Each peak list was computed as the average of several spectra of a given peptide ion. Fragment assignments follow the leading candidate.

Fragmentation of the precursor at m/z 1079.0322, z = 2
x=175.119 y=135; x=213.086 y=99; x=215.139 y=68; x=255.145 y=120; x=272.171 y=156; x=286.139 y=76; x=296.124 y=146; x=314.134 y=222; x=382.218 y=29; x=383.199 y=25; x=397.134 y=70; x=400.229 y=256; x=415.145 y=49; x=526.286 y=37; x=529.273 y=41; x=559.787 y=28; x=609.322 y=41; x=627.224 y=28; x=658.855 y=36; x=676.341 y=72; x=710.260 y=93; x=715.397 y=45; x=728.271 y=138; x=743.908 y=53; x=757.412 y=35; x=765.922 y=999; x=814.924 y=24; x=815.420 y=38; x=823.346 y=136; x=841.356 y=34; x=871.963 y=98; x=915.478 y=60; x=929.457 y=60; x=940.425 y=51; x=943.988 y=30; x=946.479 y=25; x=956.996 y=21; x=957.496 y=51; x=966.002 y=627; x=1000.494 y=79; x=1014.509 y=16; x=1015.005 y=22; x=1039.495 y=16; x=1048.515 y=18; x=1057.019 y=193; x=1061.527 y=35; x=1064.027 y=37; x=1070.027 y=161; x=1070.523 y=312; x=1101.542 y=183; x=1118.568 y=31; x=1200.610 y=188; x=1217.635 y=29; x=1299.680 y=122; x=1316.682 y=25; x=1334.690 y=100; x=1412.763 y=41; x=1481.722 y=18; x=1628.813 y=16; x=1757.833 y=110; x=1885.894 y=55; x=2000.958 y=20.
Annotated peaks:
175.119 → y1
272.171 → y2
400.229 → y3
529.273 → y4
676.341 → y5
946.479 → y7
1118.568 → y9
559.787 → y9++
1217.635 → y10
609.322 → y10++
658.855 → y11++
715.397 → y12++
765.922 → y13++
871.963 → y15++
915.478 → y16++
966.002 → y17++
415.145 → b4
627.224 → b6
728.271 → b7
841.356 → b8
940.425 → b9
1039.495 → b10
1481.722 → b14
1757.833 → b16
1885.894 → b17
255.145 → y2-NH3
382.218 → y3-H2O
383.199 → y3-NH3
815.420 → y6-NH3
929.457 → y7-NH3
1000.494 → y8-NH3
1101.542 → y9-NH3
1200.610 → y10-NH3
1299.680 → y11-NH3
1412.763 → y12-NH3
757.412 → y13-NH3++
956.996 → y17-H2O++
957.496 → y17-NH3++
1014.509 → y18-H2O++
1015.005 → y18-NH3++
397.134 → b4-H2O
710.260 → b7-H2O
823.346 → b8-H2O
1070.027 → precursor-H2O++
1070.523 → precursor-NH3++
213.086 → int PD
215.139 → int TL
286.139 → int TSP
296.124 → int PDT-H2O
314.134 → int PDT
526.286 → int PDTLV
Possible peptides: {"Q[-17.0265]DTSPDTLVVTANRFEQPR": 0.99}
PTMs: cyclisation to pyroglutamate on Q1
Elemental formula: C92H145N27O33
Taxon: Escherichia coli

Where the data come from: Material from Escherichia coli was analysed. The fragmentation method was HCD.